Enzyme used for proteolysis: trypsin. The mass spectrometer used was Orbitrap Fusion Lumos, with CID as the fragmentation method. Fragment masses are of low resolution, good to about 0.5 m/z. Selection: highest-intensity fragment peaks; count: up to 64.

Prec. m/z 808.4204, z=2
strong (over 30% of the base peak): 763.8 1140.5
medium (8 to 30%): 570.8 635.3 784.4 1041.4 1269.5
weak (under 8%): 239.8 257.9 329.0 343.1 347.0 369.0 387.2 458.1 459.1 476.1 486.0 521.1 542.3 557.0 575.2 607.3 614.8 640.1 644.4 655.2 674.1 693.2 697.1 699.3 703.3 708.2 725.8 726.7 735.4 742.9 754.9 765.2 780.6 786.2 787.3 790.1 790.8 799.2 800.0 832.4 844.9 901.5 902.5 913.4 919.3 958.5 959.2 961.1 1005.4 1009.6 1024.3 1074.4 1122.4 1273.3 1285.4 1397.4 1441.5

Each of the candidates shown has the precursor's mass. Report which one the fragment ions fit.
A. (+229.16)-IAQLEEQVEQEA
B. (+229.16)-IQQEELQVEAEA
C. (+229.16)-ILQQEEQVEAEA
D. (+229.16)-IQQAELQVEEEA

Pick A, (+229.16)-IAQLEEQVEQEA. Ion matches (b and y): 17 for A, 3 for B, 3 for C and 4 for D.

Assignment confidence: 99%
Assigned peaks: 1140.5 b8, 1269.5 b9, 1041.4 b7, 784.4 b5, 913.4 b6, 476.1 y4, 1397.4 b10, 655.2 b4, 799.2 precursor-H2O++, 832.4 y7, 575.2 y5, 703.3 y6, 347.0 y3, 542.3 b3